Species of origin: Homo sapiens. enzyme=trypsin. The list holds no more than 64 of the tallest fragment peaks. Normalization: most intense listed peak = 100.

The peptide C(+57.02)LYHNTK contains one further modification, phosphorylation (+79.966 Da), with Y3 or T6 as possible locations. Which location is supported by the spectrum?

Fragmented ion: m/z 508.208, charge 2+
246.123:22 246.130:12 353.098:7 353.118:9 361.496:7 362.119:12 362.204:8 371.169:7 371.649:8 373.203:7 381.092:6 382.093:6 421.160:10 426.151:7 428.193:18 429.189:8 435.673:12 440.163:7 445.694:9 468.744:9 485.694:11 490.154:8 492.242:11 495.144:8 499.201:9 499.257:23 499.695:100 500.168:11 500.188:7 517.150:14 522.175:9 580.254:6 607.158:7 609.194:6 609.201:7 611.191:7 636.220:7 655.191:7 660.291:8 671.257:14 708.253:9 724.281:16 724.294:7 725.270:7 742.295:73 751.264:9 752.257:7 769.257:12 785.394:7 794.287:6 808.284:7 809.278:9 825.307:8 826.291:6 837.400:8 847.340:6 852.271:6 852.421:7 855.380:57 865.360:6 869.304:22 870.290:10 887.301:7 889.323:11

Answer: Y3 (C(+57.02)LY(+79.97)HNTK). What is seen for y3+ at 362.204, y4+ at 499.257 and b3+ at 517.150 fits Y3 and does not fit T6.

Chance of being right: 0.99
Fragment ions: y3+ = 362.204, y4+ = 499.257, y5+ = 742.295, y5++ = 371.649, y6+ = 855.380, y6++ = 428.193, b3+ = 517.150, b6+ = 869.304, y5-H2O+ = 724.281, y5-NH3+ = 725.270, b6-NH3+ = 852.271, b6-H2O++ = 426.151, a2+ = 246.130, parent-H2O++ = 499.201, parent-NH3++ = 499.695